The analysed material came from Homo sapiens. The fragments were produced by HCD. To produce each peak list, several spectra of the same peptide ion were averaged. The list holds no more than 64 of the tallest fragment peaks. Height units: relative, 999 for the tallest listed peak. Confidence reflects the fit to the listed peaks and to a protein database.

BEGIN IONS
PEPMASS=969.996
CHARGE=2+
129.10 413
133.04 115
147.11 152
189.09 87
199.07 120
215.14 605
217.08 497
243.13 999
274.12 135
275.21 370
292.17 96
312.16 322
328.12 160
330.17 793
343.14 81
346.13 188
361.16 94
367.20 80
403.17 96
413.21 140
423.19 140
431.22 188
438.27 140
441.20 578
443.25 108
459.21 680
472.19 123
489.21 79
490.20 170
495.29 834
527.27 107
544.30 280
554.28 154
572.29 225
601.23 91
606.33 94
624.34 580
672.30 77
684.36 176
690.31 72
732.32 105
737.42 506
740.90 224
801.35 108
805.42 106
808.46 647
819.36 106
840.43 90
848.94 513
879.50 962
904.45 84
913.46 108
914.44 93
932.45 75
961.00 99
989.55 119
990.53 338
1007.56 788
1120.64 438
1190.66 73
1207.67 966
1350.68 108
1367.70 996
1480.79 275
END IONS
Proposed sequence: LESELC(+57.02)SLQAALEGYKK - 0.99
Mods: carbamidomethylation on C6
Chemical formula: C84H139N21O29S
Theoretical neutral mass: 1937.9768 Da
Explained intensity: 95%
Bond coverage: 16 of 16
Species: Homo sapiens
Peaks accounted for: b2+ = 243.13; y12+ = 1367.70; y11+ = 1207.67; y8+ = 879.50; y4+ = 495.29; b3+ = 330.17; y9+ = 1007.56; b4+ = 459.21; y7+ = 808.46; a2+ = 215.14; y5+ = 624.34; b4-H2O+ = 441.20; y15++ = 848.94; y6+ = 737.42; internal-ES = 217.08; y10+ = 1120.64; y1-H2O+ = 129.10; y2+ = 275.21; y9-NH3+ = 990.53; b3-H2O+ = 312.16; a5+ = 544.30; y13+ = 1480.79; b5+ = 572.29; y13++ = 740.90; a4+ = 431.22; internal-ESE = 346.13; y12++ = 684.36; internal-SELC(+57.02) = 490.20; internal-ESE-H2O = 328.12; b5-H2O+ = 554.28; y1+ = 147.11; y3+ = 438.27; internal-LC(+57.02) = 274.12; internal-ES-H2O = 199.07; y9-H2O+ = 989.55; imm C(cam) = 133.04; b7-H2O+ = 801.35; y16++ = 913.46; y12-NH3+ = 1350.68; y14++ = 805.42; b7+ = 819.36; b6+ = 732.32; precursor-H2O++ = 961.00; internal-YK = 292.17; internal-ELC(+57.02) = 403.17; y5-H2O+ = 606.33; internal-LC(+57.02)S = 361.16; b8-H2O+ = 914.44; y15-NH3++ = 840.43; internal-ES-CO = 189.09; y16-H2O++ = 904.45; internal-LC(+57.02)S-H2O = 343.14; internal-C(+57.02)SLQ = 489.21; b8+ = 932.45; y11-NH3+ = 1190.66